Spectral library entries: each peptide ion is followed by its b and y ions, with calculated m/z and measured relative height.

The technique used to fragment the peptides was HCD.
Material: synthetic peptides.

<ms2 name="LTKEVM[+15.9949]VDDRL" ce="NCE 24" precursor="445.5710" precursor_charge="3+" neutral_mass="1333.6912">
<peakList>
  <peak mz="215.139" h="90" annotation="b2"/>
  <peak mz="288.203" h="30" annotation="y2"/>
  <peak mz="309.166" h="20" annotation="y5 2+"/>
  <peak mz="359.694" h="100" annotation="b6 2+"/>
  <peak mz="382.684" h="40" annotation="y6 2+"/>
  <peak mz="403.230" h="140" annotation="y3"/>
  <peak mz="432.218" h="10" annotation="y7 2+"/>
  <peak mz="466.742" h="20" annotation="b8 2+"/>
  <peak mz="472.277" h="20" annotation="b4"/>
  <peak mz="518.257" h="220" annotation="y4"/>
  <peak mz="560.787" h="420" annotation="y9 2+"/>
  <peak mz="571.345" h="50" annotation="b5"/>
  <peak mz="602.306" h="50" annotation="b10 2+"/>
  <peak mz="611.311" h="999" annotation="y10 2+"/>
  <peak mz="617.325" h="260" annotation="y5"/>
  <peak mz="718.380" h="50" annotation="b6"/>
  <peak mz="764.361" h="20" annotation="y6"/>
  <peak mz="863.429" h="20" annotation="y7"/>
  <peak mz="992.472" h="40" annotation="y8"/>
</peakList>
</ms2>

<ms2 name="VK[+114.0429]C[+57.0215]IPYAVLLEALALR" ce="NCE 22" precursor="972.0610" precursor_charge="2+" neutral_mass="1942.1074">
<peakList>
  <peak mz="175.119" h="30" annotation="y1"/>
  <peak mz="342.214" h="190" annotation="b2"/>
  <peak mz="359.240" h="40" annotation="y3"/>
  <peak mz="472.324" h="30" annotation="y4"/>
  <peak mz="502.244" h="140" annotation="b3"/>
  <peak mz="543.361" h="50" annotation="y5"/>
  <peak mz="615.328" h="739" annotation="b4"/>
  <peak mz="672.404" h="70" annotation="y6"/>
  <peak mz="712.381" h="10" annotation="b5"/>
  <peak mz="785.488" h="60" annotation="y7"/>
  <peak mz="875.444" h="20" annotation="b6"/>
  <peak mz="898.572" h="80" annotation="y8"/>
  <peak mz="922.527" h="70" annotation="y15 2+"/>
  <peak mz="946.482" h="60" annotation="b7"/>
  <peak mz="997.640" h="60" annotation="y9"/>
  <peak mz="1045.550" h="70" annotation="b8"/>
  <peak mz="1068.678" h="50" annotation="y10"/>
  <peak mz="1158.634" h="30" annotation="b9"/>
  <peak mz="1231.741" h="30" annotation="y11"/>
  <peak mz="1271.718" h="30" annotation="b10"/>
  <peak mz="1328.794" h="999" annotation="y12"/>
  <peak mz="1400.761" h="30" annotation="b11"/>
  <peak mz="1441.878" h="100" annotation="y13"/>
  <peak mz="1471.798" h="20" annotation="b12"/>
  <peak mz="1584.882" h="30" annotation="b13"/>
  <peak mz="1601.908" h="230" annotation="y14"/>
</peakList>
</ms2>

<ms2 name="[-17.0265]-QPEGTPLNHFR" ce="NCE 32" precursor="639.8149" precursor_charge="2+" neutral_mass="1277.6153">
<peakList>
  <peak mz="175.119" h="80" annotation="y1"/>
  <peak mz="209.092" h="150" annotation="b2"/>
  <peak mz="322.187" h="120" annotation="y2"/>
  <peak mz="338.135" h="130" annotation="b3"/>
  <peak mz="392.217" h="330" annotation="y6 2+"/>
  <peak mz="395.156" h="60" annotation="b4"/>
  <peak mz="442.741" h="40" annotation="y7 2+"/>
  <peak mz="459.246" h="120" annotation="y3"/>
  <peak mz="471.251" h="30" annotation="y8 2+"/>
  <peak mz="496.204" h="160" annotation="b5"/>
  <peak mz="535.773" h="20" annotation="y9 2+"/>
  <peak mz="573.289" h="170" annotation="y4"/>
  <peak mz="686.373" h="70" annotation="y5"/>
  <peak mz="783.426" h="999" annotation="y6"/>
  <peak mz="884.474" h="40" annotation="y7"/>
  <peak mz="941.495" h="50" annotation="y8"/>
  <peak mz="957.442" h="20" annotation="b9"/>
  <peak mz="1070.538" h="30" annotation="y9"/>
</peakList>
</ms2>

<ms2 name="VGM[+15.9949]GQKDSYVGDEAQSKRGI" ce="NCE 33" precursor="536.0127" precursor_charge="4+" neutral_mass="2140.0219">
<peakList>
  <peak mz="132.102" h="92" annotation="y1"/>
  <peak mz="157.097" h="92" annotation="b2"/>
  <peak mz="189.123" h="39" annotation="y2"/>
  <peak mz="304.133" h="53" annotation="b3"/>
  <peak mz="345.224" h="66" annotation="y3"/>
  <peak mz="380.227" h="184" annotation="y7 2+"/>
  <peak mz="444.749" h="237" annotation="y8 2+"/>
  <peak mz="473.319" h="53" annotation="y4"/>
  <peak mz="489.213" h="39" annotation="b5"/>
  <peak mz="502.262" h="118" annotation="y9 2+"/>
  <peak mz="530.773" h="999" annotation="y10 2+"/>
  <peak mz="560.352" h="263" annotation="y5"/>
  <peak mz="580.307" h="618" annotation="y11 2+"/>
  <peak mz="613.306" h="92" annotation="y17 3+"/>
  <peak mz="661.839" h="105" annotation="y12 2+"/>
  <peak mz="662.318" h="145" annotation="y18 3+"/>
  <peak mz="681.325" h="447" annotation="y19 3+"/>
  <peak mz="688.410" h="276" annotation="y6"/>
  <peak mz="705.355" h="145" annotation="y13 2+"/>
  <peak mz="759.447" h="184" annotation="y7"/>
  <peak mz="762.868" h="171" annotation="y14 2+"/>
  <peak mz="819.367" h="131" annotation="b8"/>
  <peak mz="826.916" h="92" annotation="y15 2+"/>
  <peak mz="919.456" h="53" annotation="y17 2+"/>
  <peak mz="982.430" h="105" annotation="b9"/>
  <peak mz="1060.538" h="210" annotation="y10"/>
</peakList>
</ms2>

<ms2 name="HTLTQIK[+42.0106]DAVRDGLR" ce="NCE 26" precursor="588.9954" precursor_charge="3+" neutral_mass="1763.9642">
<peakList>
  <peak mz="175.119" h="50" annotation="y1"/>
  <peak mz="239.114" h="250" annotation="b2"/>
  <peak mz="345.224" h="130" annotation="y3"/>
  <peak mz="352.198" h="20" annotation="b3"/>
  <peak mz="393.733" h="160" annotation="y7 2+"/>
  <peak mz="536.299" h="20" annotation="y9 2+"/>
  <peak mz="592.841" h="40" annotation="y10 2+"/>
  <peak mz="656.870" h="80" annotation="y11 2+"/>
  <peak mz="707.394" h="300" annotation="y12 2+"/>
  <peak mz="710.881" h="100" annotation="b12 2+"/>
  <peak mz="763.936" h="999" annotation="y13 2+"/>
  <peak mz="795.934" h="40" annotation="b14 2+"/>
  <peak mz="814.460" h="919" annotation="y14 2+"/>
  <peak mz="979.521" h="50" annotation="b8"/>
</peakList>
</ms2>

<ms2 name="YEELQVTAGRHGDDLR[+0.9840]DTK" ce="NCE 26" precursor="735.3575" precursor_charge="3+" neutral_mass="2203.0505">
<peakList>
  <peak mz="147.113" h="40" annotation="y1"/>
  <peak mz="248.160" h="619" annotation="y2"/>
  <peak mz="293.113" h="709" annotation="b2"/>
  <peak mz="363.187" h="190" annotation="y3"/>
  <peak mz="422.156" h="500" annotation="b3"/>
  <peak mz="529.249" h="40" annotation="y9 2+"/>
  <peak mz="535.240" h="190" annotation="b4"/>
  <peak mz="633.357" h="60" annotation="y5"/>
  <peak mz="635.810" h="110" annotation="y11 2+"/>
  <peak mz="642.820" h="60" annotation="b11 2+"/>
  <peak mz="663.298" h="210" annotation="b5"/>
  <peak mz="671.331" h="220" annotation="y12 2+"/>
  <peak mz="721.853" h="749" annotation="y13 2+"/>
  <peak mz="728.844" h="50" annotation="b13 2+"/>
  <peak mz="762.367" h="160" annotation="b6"/>
  <peak mz="771.387" h="639" annotation="y14 2+"/>
  <peak mz="786.358" h="40" annotation="b14 2+"/>
  <peak mz="835.416" h="639" annotation="y15 2+"/>
  <peak mz="891.958" h="480" annotation="y16 2+"/>
  <peak mz="956.480" h="999" annotation="y17 2+"/>
  <peak mz="978.956" h="579" annotation="b17 2+"/>
  <peak mz="1021.001" h="240" annotation="y18 2+"/>
</peakList>
</ms2>

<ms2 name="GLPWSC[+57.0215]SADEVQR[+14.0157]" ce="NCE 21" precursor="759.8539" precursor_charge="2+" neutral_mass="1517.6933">
<peakList>
  <peak mz="268.166" h="10" annotation="b3"/>
  <peak mz="317.193" h="10" annotation="y2"/>
  <peak mz="454.245" h="10" annotation="b4"/>
  <peak mz="541.277" h="30" annotation="b5"/>
  <peak mz="660.331" h="10" annotation="y5"/>
  <peak mz="674.801" h="999" annotation="y11 2+"/>
  <peak mz="731.368" h="20" annotation="y6"/>
  <peak mz="818.400" h="20" annotation="y7"/>
  <peak mz="978.431" h="40" annotation="y8"/>
  <peak mz="1065.463" h="60" annotation="y9"/>
  <peak mz="1251.542" h="20" annotation="y10"/>
  <peak mz="1348.595" h="10" annotation="y11"/>
</peakList>
</ms2>